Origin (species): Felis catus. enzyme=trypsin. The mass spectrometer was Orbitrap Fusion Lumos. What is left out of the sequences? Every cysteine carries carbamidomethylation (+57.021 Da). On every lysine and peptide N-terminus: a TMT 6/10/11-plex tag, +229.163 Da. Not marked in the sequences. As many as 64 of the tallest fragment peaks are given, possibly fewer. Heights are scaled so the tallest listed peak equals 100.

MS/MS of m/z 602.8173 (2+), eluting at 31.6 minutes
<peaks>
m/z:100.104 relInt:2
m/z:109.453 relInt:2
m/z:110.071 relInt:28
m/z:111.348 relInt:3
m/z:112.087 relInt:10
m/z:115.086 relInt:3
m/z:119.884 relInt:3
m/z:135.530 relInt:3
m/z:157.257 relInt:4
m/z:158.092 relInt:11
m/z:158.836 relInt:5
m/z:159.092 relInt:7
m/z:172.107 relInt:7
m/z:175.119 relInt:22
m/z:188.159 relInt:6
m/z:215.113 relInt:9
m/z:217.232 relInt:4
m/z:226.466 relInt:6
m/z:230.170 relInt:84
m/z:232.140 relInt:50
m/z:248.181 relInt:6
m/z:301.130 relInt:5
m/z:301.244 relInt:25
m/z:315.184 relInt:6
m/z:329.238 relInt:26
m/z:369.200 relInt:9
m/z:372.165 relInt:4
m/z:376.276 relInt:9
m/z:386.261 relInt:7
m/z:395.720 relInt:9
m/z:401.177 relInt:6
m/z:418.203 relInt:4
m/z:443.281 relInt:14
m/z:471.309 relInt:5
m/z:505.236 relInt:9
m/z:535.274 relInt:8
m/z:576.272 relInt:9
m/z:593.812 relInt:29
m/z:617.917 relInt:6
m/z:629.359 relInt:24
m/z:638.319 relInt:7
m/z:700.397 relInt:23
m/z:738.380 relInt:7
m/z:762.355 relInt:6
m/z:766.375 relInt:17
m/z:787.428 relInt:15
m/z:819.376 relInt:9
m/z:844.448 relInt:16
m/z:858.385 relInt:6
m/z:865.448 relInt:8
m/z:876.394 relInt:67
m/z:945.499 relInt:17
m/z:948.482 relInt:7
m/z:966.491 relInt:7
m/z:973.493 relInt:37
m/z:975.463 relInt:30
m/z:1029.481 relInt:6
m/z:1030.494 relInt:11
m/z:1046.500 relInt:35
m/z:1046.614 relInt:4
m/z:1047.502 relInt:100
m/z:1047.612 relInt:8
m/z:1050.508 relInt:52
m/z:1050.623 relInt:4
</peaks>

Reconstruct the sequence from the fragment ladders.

For the precursor at m/z 602.8173 in charge state 2+, the neutral mass is 1203.620 Da.

From the C-terminus, the y series, with water plus one proton (19.018) as its origin:
y1 175.119: +156.101 = R
y2 232.140: +57.021 = G
y? 418.203: +186.063 = a gap, perhaps W, or A + D, or E + G
y? 505.236: +87.033 = S
y? 576.272: +71.036 = A
y? 762.355: +186.083 = W
y? 819.376: +57.021 = G
y? 876.394: +57.018 = G
Remaining mass between the last y ion and MH+: 328.23 = V with the terminal +229.16

b series read N-terminus first; origin at a proton (1.007):
b1 329.238: +328.231 = V with the terminal +229.16
b2 386.261: +57.023 = G
b3 443.281: +57.020 = G
b4 629.359: +186.078 = W
b5 700.397: +71.038 = A
b6 787.428: +87.031 = S
b7 844.448: +57.020 = G
b8 973.493: +129.045 = E
Between the last b ion and the whole peptide (MH+ - H2O): 213.12 = a gap, perhaps G + R, or N + V

Record: peptide VGGWASGEGR, matched; mass 1203.620 Da, calculated.

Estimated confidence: 0.99
What each peak is:
112.09 imm(R-NH3)
158.09 y1-NH3+
159.09 imm(W)
175.12 y1+
215.11 y2-NH3+
230.17 whole tag
232.14 y2+
301.13 internal-GGW
301.24 a1+
329.24 b1+
372.17 internal-GGWA
386.26 b2+
401.18 y4-NH3+
418.20 y4+
443.28 b3+
505.24 y5+
576.27 y6+
593.81 precursor-H2O++
629.36 b4+
700.40 b5+
762.36 y7+
787.43 b6+
819.38 y8+
844.45 b7+
858.39 y9-H2O+
876.39 y9+
945.50 a8+
973.49 b8+